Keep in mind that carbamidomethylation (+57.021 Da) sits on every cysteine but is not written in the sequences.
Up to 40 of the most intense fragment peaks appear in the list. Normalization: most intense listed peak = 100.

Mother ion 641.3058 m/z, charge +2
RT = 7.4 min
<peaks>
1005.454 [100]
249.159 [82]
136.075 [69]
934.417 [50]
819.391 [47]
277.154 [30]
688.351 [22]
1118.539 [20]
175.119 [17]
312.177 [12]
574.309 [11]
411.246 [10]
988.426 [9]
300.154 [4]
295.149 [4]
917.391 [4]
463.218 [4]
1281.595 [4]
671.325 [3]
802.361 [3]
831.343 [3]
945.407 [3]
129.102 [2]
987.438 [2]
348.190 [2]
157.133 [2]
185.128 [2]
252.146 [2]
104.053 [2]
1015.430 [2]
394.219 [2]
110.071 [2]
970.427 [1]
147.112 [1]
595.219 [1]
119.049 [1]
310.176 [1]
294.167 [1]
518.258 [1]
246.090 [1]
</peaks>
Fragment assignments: 104.053 = imm M; 110.071 = imm H; 136.075 = imm Y; 157.133 = int LA-CO; 175.119 = y1; 185.128 = int LA; 246.090 = int MN; 249.159 = a2; 277.154 = b2; 294.167 = y2-H2O; 295.149 = y2-NH3; 300.154 = int LAD; 312.177 = y2; 348.190 = b3; 394.219 = y3-NH3; 411.246 = y3; 463.218 = b4; 574.309 = y4; 671.325 = y5-NH3; 688.351 = y5; 802.361 = y6-NH3; 819.391 = y6; 917.391 = y7-NH3; 934.417 = y7; 970.427 = b8; 987.438 = y8-H2O; 988.426 = y8-NH3; 1005.454 = y8; 1118.539 = y9; 1281.595 = prec
Suggested sequence: YLADMNYVHR (prob. 0.99)
Modifications: none
Calculated mass: 1280.5972 Da
Bonds covered: 9 of 9
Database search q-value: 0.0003
Measured neutral mass: 1280.597 Da
Order not fixed by the main ion series: none

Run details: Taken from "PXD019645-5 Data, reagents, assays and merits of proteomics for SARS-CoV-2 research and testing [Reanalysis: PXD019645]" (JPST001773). The protease here was trypsin. Instrument | Orbitrap Fusion Lumos.